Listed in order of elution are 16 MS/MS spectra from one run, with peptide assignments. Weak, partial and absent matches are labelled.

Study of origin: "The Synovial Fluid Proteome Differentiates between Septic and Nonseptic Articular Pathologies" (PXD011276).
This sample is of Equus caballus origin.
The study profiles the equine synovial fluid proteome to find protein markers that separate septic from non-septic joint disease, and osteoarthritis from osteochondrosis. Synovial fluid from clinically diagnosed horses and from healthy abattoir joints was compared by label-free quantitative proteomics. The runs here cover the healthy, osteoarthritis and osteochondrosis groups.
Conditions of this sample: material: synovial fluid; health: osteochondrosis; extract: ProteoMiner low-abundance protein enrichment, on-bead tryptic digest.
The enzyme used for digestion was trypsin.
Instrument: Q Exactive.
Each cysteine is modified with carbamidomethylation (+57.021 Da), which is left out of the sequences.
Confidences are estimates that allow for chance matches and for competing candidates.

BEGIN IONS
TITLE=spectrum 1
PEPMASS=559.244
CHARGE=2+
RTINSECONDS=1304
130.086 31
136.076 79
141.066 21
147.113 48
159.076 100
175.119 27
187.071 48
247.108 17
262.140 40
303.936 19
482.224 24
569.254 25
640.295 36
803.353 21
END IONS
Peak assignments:
  159.076 a2
  136.076 immonium Y
  187.071 b2
  147.113 y1
  262.140 y2
  640.295 y6
  130.086 y1-NH3
  569.254 y5
  482.224 y4
  803.353 y7
Likeliest peptide: DAQYASGYDK, 0.99
Elemental formula: C48H68N12O19; Bond coverage: 7 of 9

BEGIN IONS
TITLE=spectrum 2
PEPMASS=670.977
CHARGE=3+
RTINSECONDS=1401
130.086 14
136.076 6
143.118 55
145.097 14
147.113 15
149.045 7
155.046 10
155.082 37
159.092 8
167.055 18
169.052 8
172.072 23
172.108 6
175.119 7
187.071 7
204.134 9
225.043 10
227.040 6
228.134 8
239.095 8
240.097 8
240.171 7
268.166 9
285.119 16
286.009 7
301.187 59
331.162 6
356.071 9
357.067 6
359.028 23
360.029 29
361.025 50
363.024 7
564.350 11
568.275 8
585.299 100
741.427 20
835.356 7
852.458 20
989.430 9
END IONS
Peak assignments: none made
Likeliest peptide: no reliable match

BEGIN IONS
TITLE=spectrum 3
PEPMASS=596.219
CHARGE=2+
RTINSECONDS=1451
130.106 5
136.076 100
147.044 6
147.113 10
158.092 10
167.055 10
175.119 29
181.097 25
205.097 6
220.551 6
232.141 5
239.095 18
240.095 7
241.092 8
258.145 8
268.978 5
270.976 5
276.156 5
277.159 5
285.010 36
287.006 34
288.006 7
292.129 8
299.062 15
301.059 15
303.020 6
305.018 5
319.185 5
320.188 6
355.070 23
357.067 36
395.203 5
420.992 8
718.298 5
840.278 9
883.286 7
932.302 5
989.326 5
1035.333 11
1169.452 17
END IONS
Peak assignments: none made
Likeliest peptide: no peptide assigned

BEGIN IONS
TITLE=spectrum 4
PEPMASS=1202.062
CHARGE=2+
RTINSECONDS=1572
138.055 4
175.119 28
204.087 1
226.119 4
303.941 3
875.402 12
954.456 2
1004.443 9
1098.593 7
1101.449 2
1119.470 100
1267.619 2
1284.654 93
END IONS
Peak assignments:
  1119.470 b10
  1284.654 y11
  175.119 y1
  1098.593 y9
  226.119 QP internal
  1101.449 b10-H2O
  1267.619 y11-NH3
Likeliest peptide: YSSLGCQPPEGEHDARVPFTR, 0.55

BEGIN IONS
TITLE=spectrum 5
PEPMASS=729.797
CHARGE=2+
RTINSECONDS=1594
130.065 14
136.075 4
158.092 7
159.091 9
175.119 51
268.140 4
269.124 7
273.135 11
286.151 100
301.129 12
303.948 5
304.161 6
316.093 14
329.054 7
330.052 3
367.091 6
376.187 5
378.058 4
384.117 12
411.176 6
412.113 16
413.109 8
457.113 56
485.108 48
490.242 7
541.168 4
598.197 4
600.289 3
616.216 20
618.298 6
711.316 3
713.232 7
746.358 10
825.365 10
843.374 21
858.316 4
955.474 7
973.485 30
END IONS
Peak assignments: none made
Likeliest peptide: none found

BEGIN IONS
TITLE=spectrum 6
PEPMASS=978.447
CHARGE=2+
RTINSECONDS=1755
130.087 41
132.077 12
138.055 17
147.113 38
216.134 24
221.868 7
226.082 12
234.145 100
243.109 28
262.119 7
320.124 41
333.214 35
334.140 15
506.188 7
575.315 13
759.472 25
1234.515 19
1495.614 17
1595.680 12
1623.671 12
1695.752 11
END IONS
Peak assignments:
  234.145 y2
  130.087 y1-NH3
  320.124 b3
  147.113 y1
  333.214 y3
  243.109 NQ internal
  216.134 y2-H2O
  1234.515 b12
  1495.614 b14
  334.140 DFA internal
  575.315 y5
  1623.671 b15
  1595.680 a15
  506.188 b5
  262.119 FN internal
Likeliest peptide: GDFADAGNRDNTFNQVSK, 0.90
Elemental formula: C81H122N26O31; Bond coverage: 8 of 17

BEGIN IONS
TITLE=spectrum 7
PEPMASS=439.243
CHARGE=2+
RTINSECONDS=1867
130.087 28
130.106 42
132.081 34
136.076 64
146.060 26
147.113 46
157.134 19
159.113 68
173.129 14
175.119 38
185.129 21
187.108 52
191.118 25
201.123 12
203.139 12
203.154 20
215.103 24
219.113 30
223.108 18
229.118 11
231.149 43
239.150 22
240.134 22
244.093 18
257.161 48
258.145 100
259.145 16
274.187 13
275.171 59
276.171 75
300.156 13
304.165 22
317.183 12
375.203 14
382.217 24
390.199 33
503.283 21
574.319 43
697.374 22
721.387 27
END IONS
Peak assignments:
  276.171 a3
  147.113 y1
  574.319 y5
  130.087 y1-NH3
  721.387 y6
  304.165 b3
  503.283 y4
  375.203 b4
Likeliest peptide: GVFAENLK, 0.70

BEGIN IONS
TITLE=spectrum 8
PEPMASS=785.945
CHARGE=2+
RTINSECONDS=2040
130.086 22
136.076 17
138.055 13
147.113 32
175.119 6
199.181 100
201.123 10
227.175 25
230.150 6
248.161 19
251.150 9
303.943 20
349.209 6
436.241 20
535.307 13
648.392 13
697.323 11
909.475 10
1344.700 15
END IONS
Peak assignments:
  199.181 a2
  147.113 y1
  227.175 b2
  130.086 y1-NH3
  436.241 y4
  248.161 y2
  1344.700 y13
  648.392 y6
  535.307 y5
  201.123 LS internal
  251.150 LH internal
  349.209 y3
  230.150 y2-H2O
Likeliest peptide: LLSGSNTLHLVSTTK, 0.99
Elemental formula: C68H119N19O23; Bond coverage: 7 of 14

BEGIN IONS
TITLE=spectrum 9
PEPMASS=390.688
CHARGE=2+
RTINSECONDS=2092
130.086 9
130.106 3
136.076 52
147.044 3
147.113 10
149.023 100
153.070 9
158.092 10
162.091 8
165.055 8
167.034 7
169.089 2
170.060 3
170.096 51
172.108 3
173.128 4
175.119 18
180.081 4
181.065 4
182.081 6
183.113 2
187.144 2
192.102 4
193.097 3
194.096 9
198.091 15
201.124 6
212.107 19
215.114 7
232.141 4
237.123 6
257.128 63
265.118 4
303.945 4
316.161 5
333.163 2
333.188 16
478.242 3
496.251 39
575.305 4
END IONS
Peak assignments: none made
Likeliest peptide: none found

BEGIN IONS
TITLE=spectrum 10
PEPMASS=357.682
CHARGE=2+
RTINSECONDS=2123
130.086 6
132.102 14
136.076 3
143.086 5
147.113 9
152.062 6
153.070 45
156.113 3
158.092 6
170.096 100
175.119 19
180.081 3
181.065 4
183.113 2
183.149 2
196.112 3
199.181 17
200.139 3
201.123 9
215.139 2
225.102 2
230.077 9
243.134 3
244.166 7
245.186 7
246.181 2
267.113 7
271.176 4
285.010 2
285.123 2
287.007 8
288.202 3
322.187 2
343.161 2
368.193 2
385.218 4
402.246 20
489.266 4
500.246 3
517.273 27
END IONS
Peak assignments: none made
Likeliest peptide: no reliable match

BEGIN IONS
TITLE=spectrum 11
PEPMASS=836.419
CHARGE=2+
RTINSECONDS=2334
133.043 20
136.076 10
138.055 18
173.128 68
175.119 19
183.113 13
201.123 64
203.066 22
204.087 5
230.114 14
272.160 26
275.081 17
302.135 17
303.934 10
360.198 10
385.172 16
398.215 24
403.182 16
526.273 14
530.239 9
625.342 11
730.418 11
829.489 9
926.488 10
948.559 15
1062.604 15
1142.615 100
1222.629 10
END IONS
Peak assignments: none made
Likeliest peptide: unidentified

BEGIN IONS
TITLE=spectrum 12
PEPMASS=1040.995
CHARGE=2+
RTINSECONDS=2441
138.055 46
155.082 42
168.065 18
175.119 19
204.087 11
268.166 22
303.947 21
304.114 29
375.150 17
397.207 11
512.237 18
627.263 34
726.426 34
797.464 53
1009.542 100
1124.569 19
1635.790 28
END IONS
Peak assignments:
  1009.542 y10
  797.464 y8
  155.082 PG internal
  627.263 PGLEDD internal
  726.426 y7
  304.114 b3
  1635.790 y16
  268.166 PGL internal
  175.119 y1
  1124.569 y11
  512.237 PGLED internal
  375.150 b4
  397.207 PGLE internal
Likeliest peptide: TSDAAPGLEDDPDAPAAQLAR, 0.90
Elemental formula: C86H137N25O35; Bond coverage: 8 of 20

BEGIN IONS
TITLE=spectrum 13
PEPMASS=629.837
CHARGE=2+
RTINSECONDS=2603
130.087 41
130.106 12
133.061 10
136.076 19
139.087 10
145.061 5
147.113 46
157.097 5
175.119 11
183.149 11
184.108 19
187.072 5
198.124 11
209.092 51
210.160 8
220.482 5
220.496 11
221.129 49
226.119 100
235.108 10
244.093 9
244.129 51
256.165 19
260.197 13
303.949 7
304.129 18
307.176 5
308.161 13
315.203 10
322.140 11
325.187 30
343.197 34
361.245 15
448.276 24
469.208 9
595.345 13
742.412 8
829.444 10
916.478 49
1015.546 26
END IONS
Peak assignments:
  226.119 b2-H2O
  244.129 b2
  916.478 y8
  147.113 y1
  130.087 y1-NH3
  343.197 b3
  325.187 b3-H2O
  1015.546 y9
  448.276 y4
  304.129 SSF-H2O internal
  361.245 y3
  260.197 y2
  595.345 y5
  322.140 SSF internal
  829.444 y7
  235.108 SF internal
  315.203 a3
  469.208 SSFF internal
  742.412 y6
Likeliest peptide: DKVSSFFSTLK, 0.99
Elemental formula: C58H91N13O18; Bond coverage: 9 of 10

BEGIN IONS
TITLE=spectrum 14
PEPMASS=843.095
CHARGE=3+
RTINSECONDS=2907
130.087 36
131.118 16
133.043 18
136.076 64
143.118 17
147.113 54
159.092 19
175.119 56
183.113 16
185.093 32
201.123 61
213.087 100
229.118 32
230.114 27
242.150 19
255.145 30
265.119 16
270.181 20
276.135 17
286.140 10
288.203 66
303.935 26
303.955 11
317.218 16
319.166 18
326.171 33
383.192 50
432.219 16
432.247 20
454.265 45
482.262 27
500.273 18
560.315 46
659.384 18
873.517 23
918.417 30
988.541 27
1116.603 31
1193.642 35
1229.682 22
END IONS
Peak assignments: none made
Likeliest peptide: not identified

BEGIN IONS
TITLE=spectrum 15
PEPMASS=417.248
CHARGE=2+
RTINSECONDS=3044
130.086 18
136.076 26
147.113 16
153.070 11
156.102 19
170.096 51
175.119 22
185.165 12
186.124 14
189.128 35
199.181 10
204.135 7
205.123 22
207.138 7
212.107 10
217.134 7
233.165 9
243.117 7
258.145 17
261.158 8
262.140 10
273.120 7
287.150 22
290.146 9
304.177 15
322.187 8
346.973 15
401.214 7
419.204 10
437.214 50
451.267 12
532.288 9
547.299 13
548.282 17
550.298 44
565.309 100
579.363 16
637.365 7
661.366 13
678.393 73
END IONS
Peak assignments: none made
Likeliest peptide: unidentified

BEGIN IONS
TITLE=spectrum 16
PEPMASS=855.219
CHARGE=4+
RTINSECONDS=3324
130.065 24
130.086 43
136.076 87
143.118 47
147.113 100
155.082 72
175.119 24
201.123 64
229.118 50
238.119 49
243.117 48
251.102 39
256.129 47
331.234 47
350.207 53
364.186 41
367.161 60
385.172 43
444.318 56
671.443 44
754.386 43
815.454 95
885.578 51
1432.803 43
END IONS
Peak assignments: none made
Likeliest peptide: no confident match
Seems to contain ions of: EVVPRPHPGVTEATITGLEPGTEYTIQVIAIK [z=4] - y1 147.113, b2 229.118, y3 331.234, y4 444.318, y6 671.443, b7 815.454, y8 885.578, y13 1432.803